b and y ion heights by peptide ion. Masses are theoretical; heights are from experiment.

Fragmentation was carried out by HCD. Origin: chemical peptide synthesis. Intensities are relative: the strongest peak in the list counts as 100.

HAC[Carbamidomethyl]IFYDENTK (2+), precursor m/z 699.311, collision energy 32
147.113 -> 13 "y(1)"
209.103 -> 100 "b(2)"
248.160 -> 20 "y(2)"
362.203 -> 16 "y(3)"
369.134 -> 19 "b(3)"
396.679 -> 1 "b(6)^2+"
482.218 -> 19 "b(4)"
491.246 -> 21 "y(4)"
518.713 -> 1 "b(8)^2+"
595.263 -> 1 "y(9)^2+"
606.273 -> 12 "y(5)"
626.259 -> 2 "b(10)^2+"
629.286 -> 16 "b(5)"
769.336 -> 13 "y(6)"
792.350 -> 7 "b(6)"
907.377 -> 14 "b(7)"
916.405 -> 22 "y(7)"
1029.489 -> 12 "y(8)"
1036.419 -> 9 "b(8)"
1150.462 -> 6 "b(9)"
1189.519 -> 32 "y(9)"
1251.510 -> 1 "b(10)"
1260.557 -> 20 "y(10)"

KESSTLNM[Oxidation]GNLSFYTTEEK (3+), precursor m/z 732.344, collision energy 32
147.113 -> 31 "y(1)"
173.092 -> 27 "b(3)^2+"
258.145 -> 34 "b(2)"
276.155 -> 20 "y(2)"
345.177 -> 7 "b(3)"
405.198 -> 16 "y(3)"
432.209 -> 9 "b(4)"
454.213 -> 27 "b(8)^2+"
506.246 -> 42 "y(4)"
533.257 -> 19 "b(5)"
539.745 -> 16 "b(10)^2+"
559.274 -> 5 "y(9)^2+"
596.287 -> 24 "b(11)^2+"
607.293 -> 65 "y(5)"
646.341 -> 41 "b(6)"
713.338 -> 9 "b(13)^2+"
760.384 -> 35 "b(7)"
770.357 -> 71 "y(6)"
917.425 -> 65 "y(7)"
964.440 -> 12 "b(9)"
969.443 -> 7 "y(17)^2+"
1004.457 -> 100 "y(8)"
1078.483 -> 34 "b(10)"
1117.541 -> 19 "y(9)"
1288.606 -> 12 "y(11)"

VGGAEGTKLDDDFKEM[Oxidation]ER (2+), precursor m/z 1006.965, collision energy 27
175.119 -> 36 "y(1)"
304.162 -> 18 "y(2)"
580.240 -> 29 "y(4)"
700.362 -> 44 "b(8)"
721.335 -> 23 "y(11)^2+"
771.859 -> 23 "y(12)^2+"
800.370 -> 99 "y(13)^2+"
813.446 -> 62 "b(9)"
855.388 -> 87 "b(16)^2+"
855.403 -> 87 "y(6)"
900.409 -> 24 "y(15)^2+"
928.473 -> 85 "b(10)"
928.920 -> 55 "y(16)^2+"
957.431 -> 61 "y(17)^2+"
970.430 -> 95 "y(7)"
1043.500 -> 95 "b(11)"
1085.457 -> 75 "y(8)"
1158.527 -> 100 "b(12)"
1200.484 -> 88 "y(9)"
1313.568 -> 94 "y(10)"
1441.663 -> 38 "y(11)"
1599.732 -> 34 "y(13)"

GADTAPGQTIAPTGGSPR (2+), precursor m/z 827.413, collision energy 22
244.093 -> 2 "b(3)"
272.172 -> 3 "y(2)"
345.140 -> 4 "b(4)"
359.204 -> 1 "y(3)"
416.178 -> 28 "b(5)"
473.247 -> 1 "y(5)"
513.230 -> 1 "b(6)"
570.252 -> 1 "b(7)"
574.294 -> 1 "y(6)"
619.828 -> 100 "y(13)^2+"
655.347 -> 10 "y(14)^2+"
671.347 -> 26 "y(7)"
698.310 -> 5 "b(8)"
705.870 -> 4 "y(15)^2+"
742.384 -> 21 "y(8)"
763.384 -> 1 "y(16)^2+"
799.358 -> 4 "b(9)"
855.468 -> 7 "y(9)"
912.442 -> 7 "b(10)"
956.516 -> 12 "y(10)"
983.479 -> 11 "b(11)"
1084.575 -> 3 "y(11)"
1141.596 -> 5 "y(12)"
1181.580 -> 1 "b(13)"
1238.649 -> 77 "y(13)"
1309.686 -> 3 "y(14)"
1382.655 -> 2 "b(16)"

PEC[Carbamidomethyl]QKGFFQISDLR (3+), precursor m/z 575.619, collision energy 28
175.119 -> 8 "y(1)"
227.103 -> 23 "b(2)"
288.203 -> 100 "y(2)"
302.177 -> 3 "y(5)^2+"
366.206 -> 2 "y(6)^2+"
387.133 -> 8 "b(3)"
403.230 -> 5 "y(3)"
424.192 -> 5 "b(7)^2+"
439.740 -> 2 "y(7)^2+"
490.262 -> 38 "y(4)"
497.726 -> 6 "b(8)^2+"
515.192 -> 5 "b(4)"
561.755 -> 17 "b(9)^2+"
603.346 -> 39 "y(5)"
605.833 -> 6 "y(10)^2+"
618.298 -> 10 "b(10)^2+"
643.287 -> 5 "b(5)"
669.862 -> 6 "y(11)^2+"
719.327 -> 50 "b(12)^2+"
731.405 -> 25 "y(6)"
749.877 -> 44 "y(12)^2+"
814.398 -> 32 "y(13)^2+"
847.377 -> 5 "b(7)"
878.473 -> 9 "y(7)"
994.445 -> 5 "b(8)"
1082.563 -> 6 "y(9)"
1122.504 -> 3 "b(9)"

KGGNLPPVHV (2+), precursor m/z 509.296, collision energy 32
118.086 -> 1 "y(1)"
186.124 -> 3 "b(2)"
243.145 -> 1 "b(3)"
255.145 -> 70 "y(2)"
284.166 -> 10 "b(6)^2+"
332.692 -> 3 "b(7)^2+"
354.214 -> 4 "y(3)"
357.188 -> 3 "b(4)"
450.756 -> 23 "b(9)^2+"
451.266 -> 19 "y(4)"
470.272 -> 26 "b(5)"
548.319 -> 64 "y(5)"
567.325 -> 9 "b(6)"
661.403 -> 4 "y(6)"
664.378 -> 2 "b(7)"
763.446 -> 100 "b(8)"
775.446 -> 1 "y(7)"
832.468 -> 5 "y(8)"
889.489 -> 16 "y(9)"
900.505 -> 1 "b(9)"

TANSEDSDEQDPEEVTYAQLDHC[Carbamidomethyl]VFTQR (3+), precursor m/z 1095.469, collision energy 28
173.092 -> 13 "b(2)"
175.119 -> 4 "y(1)"
287.135 -> 9 "b(3)"
303.178 -> 2 "y(2)"
374.167 -> 9 "b(4)"
404.225 -> 5 "y(3)"
474.229 -> 4 "y(7)^2+"
503.210 -> 6 "b(5)"
531.743 -> 1 "y(8)^2+"
551.294 -> 7 "y(4)"
588.285 -> 1 "y(9)^2+"
618.237 -> 9 "b(6)"
650.362 -> 3 "y(5)"
652.314 -> 2 "y(10)^2+"
687.833 -> 6 "y(11)^2+"
705.269 -> 3 "b(7)"
769.364 -> 7 "y(12)^2+"
810.393 -> 5 "y(6)"
819.888 -> 18 "y(13)^2+"
869.422 -> 10 "y(14)^2+"
933.944 -> 6 "y(15)^2+"
947.452 -> 10 "y(7)"
949.338 -> 4 "b(9)"
998.465 -> 2 "y(16)^2+"
1046.991 -> 100 "y(17)^2+"
1062.479 -> 8 "y(8)"
1077.397 -> 3 "b(10)"
1104.505 -> 36 "y(18)^2+"
1168.534 -> 13 "y(19)^2+"
1175.563 -> 5 "y(9)"
1192.424 -> 6 "b(11)"
1233.056 -> 16 "y(20)^2+"
1290.569 -> 15 "y(21)^2+"
1303.621 -> 6 "y(10)"
1334.085 -> 19 "y(22)^2+"
1374.658 -> 8 "y(11)"
1391.599 -> 23 "y(23)^2+"
1456.120 -> 9 "y(24)^2+"
1491.615 -> 2 "b(26)^2+"
1499.636 -> 7 "y(25)^2+"
1537.722 -> 4 "y(12)"
1556.657 -> 3 "y(26)^2+"
1638.769 -> 5 "y(13)"
1737.838 -> 1 "y(14)"

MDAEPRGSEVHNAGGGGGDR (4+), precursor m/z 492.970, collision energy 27
175.119 -> 3 "y(1)"
247.075 -> 9 "b(2)"
318.112 -> 3 "b(3)"
347.167 -> 1 "y(3)"
380.670 -> 1 "y(9)^2+"
404.189 -> 1 "y(4)"
441.863 -> 2 "b(12)^3+"
447.154 -> 1 "b(4)"
449.200 -> 4 "y(10)^2+"
461.210 -> 1 "y(5)"
465.542 -> 1 "b(13)^3+"
475.891 -> 1 "y(15)^3+"
484.549 -> 1 "b(14)^3+"
498.734 -> 6 "y(11)^2+"
508.242 -> 21 "y(16)^3+"
518.232 -> 3 "y(6)"
551.256 -> 4 "y(17)^3+"
574.935 -> 45 "y(18)^3+"
613.277 -> 100 "y(19)^3+"
635.282 -> 1 "y(14)^2+"
646.290 -> 12 "y(8)"
726.320 -> 1 "b(14)^2+"
760.333 -> 12 "y(9)"
761.859 -> 1 "y(16)^2+"
783.342 -> 1 "b(16)^2+"
897.392 -> 1 "y(10)"
1072.473 -> 1 "b(10)"